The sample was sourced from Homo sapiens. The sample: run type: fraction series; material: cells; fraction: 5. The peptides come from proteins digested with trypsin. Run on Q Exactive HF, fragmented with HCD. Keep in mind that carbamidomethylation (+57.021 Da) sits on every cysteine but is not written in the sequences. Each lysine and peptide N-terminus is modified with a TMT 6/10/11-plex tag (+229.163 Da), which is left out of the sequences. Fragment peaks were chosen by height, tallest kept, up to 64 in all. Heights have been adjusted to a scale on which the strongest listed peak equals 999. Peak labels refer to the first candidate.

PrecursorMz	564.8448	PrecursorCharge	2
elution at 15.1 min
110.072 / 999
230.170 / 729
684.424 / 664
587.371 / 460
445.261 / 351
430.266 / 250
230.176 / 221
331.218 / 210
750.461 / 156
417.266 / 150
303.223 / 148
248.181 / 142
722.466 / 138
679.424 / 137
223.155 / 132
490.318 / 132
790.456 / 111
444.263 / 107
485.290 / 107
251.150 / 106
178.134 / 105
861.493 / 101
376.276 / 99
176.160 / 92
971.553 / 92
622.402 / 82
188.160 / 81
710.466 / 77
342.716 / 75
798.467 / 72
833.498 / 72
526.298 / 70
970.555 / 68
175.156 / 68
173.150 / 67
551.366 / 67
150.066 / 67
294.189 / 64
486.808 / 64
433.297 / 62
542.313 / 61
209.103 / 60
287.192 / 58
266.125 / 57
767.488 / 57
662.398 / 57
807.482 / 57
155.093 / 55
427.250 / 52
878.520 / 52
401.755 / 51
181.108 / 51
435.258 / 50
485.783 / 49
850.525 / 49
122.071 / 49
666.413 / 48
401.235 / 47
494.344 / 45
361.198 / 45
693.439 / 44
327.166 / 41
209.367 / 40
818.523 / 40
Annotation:
y1+ 376.276
y2+ 433.297
y3+ 490.318
y4+ 587.371
y4++ 294.189
y5+ 684.424
y5++ 342.716
y6+ 798.467
b1+ 331.218
b2+ 445.261
b3+ 542.313
b2-H2O+ 427.250
a1+ 303.223
a2+ 417.266
intact tag 230.170
Interpretation: TNPPGGK, 0.99
Modified residues: only the fixed ones; Molecular formula: C44[13C]8H87N11[15N]2O14; Precursor error: +4.1 ppm; Share of listed intensity explained: 41%; Bond coverage: 6 of 6; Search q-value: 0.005; Protein's organism: Homo sapiens; Stretches of unproven order: none